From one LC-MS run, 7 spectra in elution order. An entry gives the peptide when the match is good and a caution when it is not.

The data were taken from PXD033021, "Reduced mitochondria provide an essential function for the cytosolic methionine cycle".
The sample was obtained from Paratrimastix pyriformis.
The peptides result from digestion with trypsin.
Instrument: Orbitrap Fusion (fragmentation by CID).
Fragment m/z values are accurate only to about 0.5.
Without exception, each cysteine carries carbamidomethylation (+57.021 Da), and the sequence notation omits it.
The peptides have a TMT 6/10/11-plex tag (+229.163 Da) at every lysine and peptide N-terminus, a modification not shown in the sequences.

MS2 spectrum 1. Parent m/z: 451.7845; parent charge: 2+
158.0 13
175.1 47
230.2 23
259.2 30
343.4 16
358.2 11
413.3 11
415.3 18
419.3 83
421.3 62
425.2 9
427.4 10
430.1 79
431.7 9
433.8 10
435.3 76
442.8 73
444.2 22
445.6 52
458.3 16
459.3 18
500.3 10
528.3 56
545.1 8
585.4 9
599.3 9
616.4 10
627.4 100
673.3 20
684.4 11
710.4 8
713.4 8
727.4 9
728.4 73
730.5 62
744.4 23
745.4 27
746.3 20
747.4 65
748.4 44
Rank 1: GAGIVTR 99%
Formula: C36[13C]4H72N11[15N]O11 | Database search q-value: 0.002 | Protein match: Dynamin-related protein (PAPYR_10702, A0ABQ8U805)
Identified fragments:
158.0 → y1-NH3
175.1 → y1
259.2 → a1
358.2 → b2
415.3 → b3
442.8 → parent-H2O++
500.3 → a4
528.3 → b4
616.4 → y6
627.4 → b5
710.4 → b6-H2O
728.4 → b6

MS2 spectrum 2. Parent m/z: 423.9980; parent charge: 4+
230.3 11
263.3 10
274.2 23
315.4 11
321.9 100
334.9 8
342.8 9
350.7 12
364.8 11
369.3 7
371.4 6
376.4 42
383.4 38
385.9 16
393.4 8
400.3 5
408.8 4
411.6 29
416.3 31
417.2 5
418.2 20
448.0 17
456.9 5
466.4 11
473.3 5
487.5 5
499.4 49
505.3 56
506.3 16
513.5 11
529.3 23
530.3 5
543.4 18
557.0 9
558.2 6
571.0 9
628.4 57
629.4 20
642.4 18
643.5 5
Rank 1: WHDKEYK 90%
Formula: C71[13C]12H124N15[15N]3O19 | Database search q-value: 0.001 | Protein match: 40S ribosomal protein S23 (PAPYR_5331, A0ABQ8UK59)
Identified fragments:
334.9 → b3++ or y3++
342.8 → y4+++ or b4+++
376.4 → y1
416.3 → b1
417.2 → b1 isotope
513.5 → y4++ or b4++
571.0 → y5++

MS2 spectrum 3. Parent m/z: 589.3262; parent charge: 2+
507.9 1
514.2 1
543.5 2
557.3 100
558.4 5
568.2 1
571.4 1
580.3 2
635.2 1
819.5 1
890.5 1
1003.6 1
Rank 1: EM[+15.9949]ELAALR 90%
Formula: C47[13C]4H89N12[15N]O16S | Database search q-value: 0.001 | Protein match: threonine--tRNA ligase (PAPYR_30, A0ABQ8UUP6)
Identified fragments:
543.5 → y5
580.3 → parent-H2O++
890.5 → b6
1003.6 → b7

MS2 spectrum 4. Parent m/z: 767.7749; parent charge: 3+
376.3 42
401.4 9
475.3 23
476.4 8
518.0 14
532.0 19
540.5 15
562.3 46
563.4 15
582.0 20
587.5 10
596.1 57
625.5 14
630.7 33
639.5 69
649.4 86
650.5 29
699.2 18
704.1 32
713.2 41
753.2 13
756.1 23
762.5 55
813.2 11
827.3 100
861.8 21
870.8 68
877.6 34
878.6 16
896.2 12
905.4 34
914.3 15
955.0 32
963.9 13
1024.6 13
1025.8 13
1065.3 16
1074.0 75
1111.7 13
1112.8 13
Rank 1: KLTTCQSFDLSSVK 99%
Formula: C93[13C]12H176N21[15N]3O30S | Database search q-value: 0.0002 | Protein match: Citrate lyase alpha chain (PAPYR_9652, A0ABQ8U7X2)
Identified fragments:
376.3 → y1
401.4 → b3++
475.3 → y2
476.4 → y2 isotope
532.0 → b5++
562.3 → y3
563.4 → y3 isotope
587.5 → b1
596.1 → b6++
639.5 → b7++
649.4 → y4
650.5 → y4 isotope
704.1 → b8-H2O++
713.2 → b8++
762.5 → y5
827.3 → b10++
870.8 → b11++
877.6 → y6
878.6 → y6 isotope
914.3 → b12++
963.9 → b13++
1024.6 → y7
1111.7 → y8

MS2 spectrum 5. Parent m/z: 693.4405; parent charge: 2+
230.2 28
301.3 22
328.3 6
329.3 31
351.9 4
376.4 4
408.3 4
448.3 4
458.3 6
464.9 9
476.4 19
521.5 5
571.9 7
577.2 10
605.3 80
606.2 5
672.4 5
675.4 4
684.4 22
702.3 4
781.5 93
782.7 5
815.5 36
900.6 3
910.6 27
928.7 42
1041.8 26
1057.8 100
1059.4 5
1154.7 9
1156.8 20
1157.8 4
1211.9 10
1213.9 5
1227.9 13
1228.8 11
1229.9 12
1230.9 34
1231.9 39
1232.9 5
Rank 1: VFEPILLLGR 99%
Formula: C64[13C]4H113N14[15N]O15 | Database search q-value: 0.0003 | Protein match: 40S ribosomal protein S16-1 (PAPYR_5594, A0ABQ8UHB8)
Identified fragments:
301.3 → a1
328.3 → y3-NH3
329.3 → b1
448.3 → a2
476.4 → b2
577.2 → a3
605.3 → b3
606.2 → b3 isotope
702.3 → b4
781.5 → y7
815.5 → b5
900.6 → a6
910.6 → y8
928.7 → b6
1041.8 → b7
1057.8 → y9
1154.7 → b8
1211.9 → b9

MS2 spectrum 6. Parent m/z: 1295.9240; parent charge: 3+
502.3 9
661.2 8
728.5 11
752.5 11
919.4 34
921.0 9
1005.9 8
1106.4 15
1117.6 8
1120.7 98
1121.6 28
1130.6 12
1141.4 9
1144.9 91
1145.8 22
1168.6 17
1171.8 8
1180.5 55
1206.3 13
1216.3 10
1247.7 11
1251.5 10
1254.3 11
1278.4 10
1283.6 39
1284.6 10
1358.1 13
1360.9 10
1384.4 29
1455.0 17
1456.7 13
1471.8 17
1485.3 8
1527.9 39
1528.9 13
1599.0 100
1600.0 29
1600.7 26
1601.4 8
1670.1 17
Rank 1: CSDQAQPIDLVAAPGAIYEADGMYPADMGCQWR 90%
Formula: C164[13C]4H254N43[15N]O54S4 | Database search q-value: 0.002 | Protein match: CUB domain-containing protein (PAPYR_7370, A0ABQ8UIV4)
Identified fragments:
919.4 → b6
1106.4 → b19-H2O++
1120.7 → y9
1121.6 → y9 isotope
1144.9 → y20++
1180.5 → y21++
1283.6 → y10
1284.6 → y10 isotope
1456.7 → b11
1471.8 → y12
1527.9 → b12
1528.9 → b12 isotope
1599.0 → b13
1600.0 → b13 isotope

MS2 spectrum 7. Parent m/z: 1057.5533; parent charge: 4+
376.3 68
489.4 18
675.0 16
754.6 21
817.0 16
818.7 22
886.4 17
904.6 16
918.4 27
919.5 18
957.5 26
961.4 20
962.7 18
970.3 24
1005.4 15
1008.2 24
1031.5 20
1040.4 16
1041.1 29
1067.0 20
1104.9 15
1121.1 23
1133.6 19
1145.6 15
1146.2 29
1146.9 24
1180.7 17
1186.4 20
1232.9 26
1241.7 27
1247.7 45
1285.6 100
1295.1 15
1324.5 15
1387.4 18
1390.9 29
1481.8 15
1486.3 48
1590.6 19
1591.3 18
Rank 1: LAEISPAAM[+15.9949]AEFNSFLPAAWSHANPVDILGDADAIK 60% / another sequence or form 40%
Identified fragments:
376.3 → y1
489.4 → y2
918.4 → y7
919.5 → y7 isotope
1031.5 → y8
1145.6 → y20++
1241.7 → y10-H2O
1285.6 → b22-H2O++ or b22-NH3++
1590.6 → b13